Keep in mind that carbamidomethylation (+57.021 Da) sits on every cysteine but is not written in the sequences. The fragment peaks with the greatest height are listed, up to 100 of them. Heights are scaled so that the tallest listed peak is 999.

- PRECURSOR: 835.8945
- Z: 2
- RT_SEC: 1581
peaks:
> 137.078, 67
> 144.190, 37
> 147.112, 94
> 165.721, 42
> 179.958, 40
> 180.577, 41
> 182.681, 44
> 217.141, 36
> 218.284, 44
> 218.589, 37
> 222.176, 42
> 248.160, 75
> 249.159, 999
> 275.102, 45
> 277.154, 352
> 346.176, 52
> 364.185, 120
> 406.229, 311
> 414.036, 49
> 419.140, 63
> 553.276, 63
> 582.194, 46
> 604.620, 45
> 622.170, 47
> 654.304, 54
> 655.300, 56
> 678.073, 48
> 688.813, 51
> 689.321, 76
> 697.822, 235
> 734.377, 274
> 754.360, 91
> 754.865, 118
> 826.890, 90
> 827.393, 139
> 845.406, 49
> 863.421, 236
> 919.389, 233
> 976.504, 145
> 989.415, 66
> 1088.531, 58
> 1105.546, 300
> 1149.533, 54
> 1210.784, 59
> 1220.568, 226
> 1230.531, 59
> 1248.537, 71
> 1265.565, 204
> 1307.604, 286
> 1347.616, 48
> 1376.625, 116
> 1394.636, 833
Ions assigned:
ion	m/z
y1	147.112
y2	248.160
a2	249.159
b2	277.154
b3-H2O	346.176
b3	364.185
y4	406.229
int SSDE	419.140
y10²⁺	553.276
y12²⁺	654.304
y13-H2O²⁺	688.813
y13²⁺	697.822
y7	734.377
y14²⁺	754.360
y14²⁺+i	754.865
precursor-H2O²⁺	826.890
precursor-H2O²⁺+i	827.393
y8-H2O	845.406
y8	863.421
y9	976.504
y10	1105.546
y11	1220.568
b11-NH3	1248.537
b11	1265.565
y12	1307.604
y13-H2O	1376.625
y13	1394.636
Call: YLSSDELEGRDTGTK
Confidence in the match: 99%
Chemical formula: C69H111N19O29; Monoisotopic mass: 1669.7795 Da; Mass error: -3.0 ppm; Matched intensity: 80%; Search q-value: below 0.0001; Source protein: Peptidase family M28 (Fjoh_0454, A5FMS1); Location: 51-65; Precursor neutral mass: 1669.774 Da

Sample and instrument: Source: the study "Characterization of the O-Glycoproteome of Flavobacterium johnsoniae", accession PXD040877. Organism: Flavobacterium johnsoniae UW101. Experimental condition: strain: UW101; extract: SDS-PAGE gel bands, trypsin digest. The proteins had been digested by trypsin. Run on Orbitrap Fusion Lumos.